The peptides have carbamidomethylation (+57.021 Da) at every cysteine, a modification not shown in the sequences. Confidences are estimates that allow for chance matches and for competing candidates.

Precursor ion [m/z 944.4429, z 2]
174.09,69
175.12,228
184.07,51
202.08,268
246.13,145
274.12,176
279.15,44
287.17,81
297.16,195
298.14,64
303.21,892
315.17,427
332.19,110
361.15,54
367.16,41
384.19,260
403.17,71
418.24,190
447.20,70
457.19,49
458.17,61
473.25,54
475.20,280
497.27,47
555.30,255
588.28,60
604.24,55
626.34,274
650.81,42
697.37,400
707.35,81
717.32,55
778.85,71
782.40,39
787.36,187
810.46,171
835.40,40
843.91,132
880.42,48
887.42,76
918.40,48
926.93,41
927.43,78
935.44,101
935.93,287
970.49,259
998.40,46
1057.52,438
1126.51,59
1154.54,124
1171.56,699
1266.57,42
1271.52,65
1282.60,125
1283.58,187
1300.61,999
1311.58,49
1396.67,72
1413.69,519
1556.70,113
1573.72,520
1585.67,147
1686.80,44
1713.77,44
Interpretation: NSLCIENSCIAAHDKR, probability 0.99
Calculated mass: 1886.8727 Da
Precursor mass error: -0.8 ppm
Backbone bonds with an ion: 15 of 15
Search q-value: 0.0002
Protein match: Transforming growth factor-beta-induced protein ig-h3 (TGFBI, Q15582)
Location: 470-485
Protein's organism: Homo sapiens
Precursor neutral mass: 1886.871 Da
Order not shown by the fragments: none
Matched peaks:
174.09,69 a2+
175.12,228 y1+
184.07,51 b2-H2O+
202.08,268 b2+
246.13,145 int LC-CO
274.12,176 int LC
279.15,44 ?
287.17,81 a3+
297.16,195 b3-H2O+
298.14,64 b3-NH3+
303.21,892 y2+
315.17,427 b3+
332.19,110 ?
361.15,54 int SLC
367.16,41 ?
384.19,260 ?
403.17,71 int CIE
418.24,190 y3+
447.20,70 a4+
457.19,49 b4-H2O+
458.17,61 b4-NH3+
473.25,54 ?
475.20,280 b4+
497.27,47 ?
555.30,255 y4+
588.28,60 b5+
604.24,55 ?
626.34,274 y5+
650.81,42 y11++
697.37,400 y6+
707.35,81 y12++
717.32,55 b6+
778.85,71 y13-NH3++
782.40,39 ?
787.36,187 y13++
810.46,171 y7+
835.40,40 y14-NH3++
843.91,132 y14++
880.42,48 ?
887.42,76 y15++
918.40,48 b8+
926.93,41 ?
927.43,78 ?
935.44,101 precursor-H2O++
935.93,287 precursor-NH3++
970.49,259 y8+
998.40,46 ?
1057.52,438 y9+
1126.51,59 ?
1154.54,124 y10-NH3+
1171.56,699 y10+
1266.57,42 ?
1271.52,65 ?
1282.60,125 y11-H2O+
1283.58,187 y11-NH3+
1300.61,999 y11+
1311.58,49 ?
1396.67,72 y12-NH3+
1413.69,519 y12+
1556.70,113 y13-NH3+
1573.72,520 y13+
1585.67,147 b14+
1686.80,44 y14+
1713.77,44 b15+

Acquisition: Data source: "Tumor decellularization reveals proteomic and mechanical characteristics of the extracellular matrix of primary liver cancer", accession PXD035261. The sample was obtained from Homo sapiens. The study characterizes the extracellular matrix of primary liver cancers (hepatocellular carcinoma and cholangiocarcinoma) by decellularizing tumor and adjacent liver tissue and profiling the matrix proteome, alongside mechanical testing. Tumor and adjacent non-tumor matrix scaffolds from patients were analyzed by label-free proteomics, some with repeat injections. Decellularized ECM scaffolds homogenized, reduced (DTT), alkylated (CAA), deglycosylated (PNGase F), trypsin digested in SDC, C18 stage-tip desalted; nanoLC-MS/MS on ReproSil C18, 90 min gradient, Orbitrap Fusion Lumos, positive mode, DDA with HCD. The protease used was trypsin. Fragmentation by HCD; spectra measured on Orbitrap Fusion Lumos.